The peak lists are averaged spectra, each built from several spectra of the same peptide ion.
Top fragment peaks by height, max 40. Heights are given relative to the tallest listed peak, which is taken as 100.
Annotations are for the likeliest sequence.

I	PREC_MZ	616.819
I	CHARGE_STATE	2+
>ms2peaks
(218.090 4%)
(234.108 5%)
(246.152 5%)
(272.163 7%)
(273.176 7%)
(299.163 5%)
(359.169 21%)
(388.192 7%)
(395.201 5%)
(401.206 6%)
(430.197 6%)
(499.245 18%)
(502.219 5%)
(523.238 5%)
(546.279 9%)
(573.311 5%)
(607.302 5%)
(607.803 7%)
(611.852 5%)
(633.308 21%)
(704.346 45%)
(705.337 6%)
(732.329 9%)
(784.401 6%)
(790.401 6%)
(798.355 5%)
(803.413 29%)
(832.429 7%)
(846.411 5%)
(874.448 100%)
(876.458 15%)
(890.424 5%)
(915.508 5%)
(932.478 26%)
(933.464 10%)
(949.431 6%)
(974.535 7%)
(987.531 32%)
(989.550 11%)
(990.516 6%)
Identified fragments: 546.279: y4; 633.308: y5; 704.346: y6; 803.413: y7; 874.448: y8; 987.531: y9; 359.169: b3; 218.090: a2; 607.803: parent-H2O²⁺
Top hit: NMIAVASEIER - confident
Chemical formula: C51H89N15O18S
Residues the ladder does not order: N1-M2, E8-R11

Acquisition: The biological material was derived from Zea mays. MS/MS fragmentation: CID.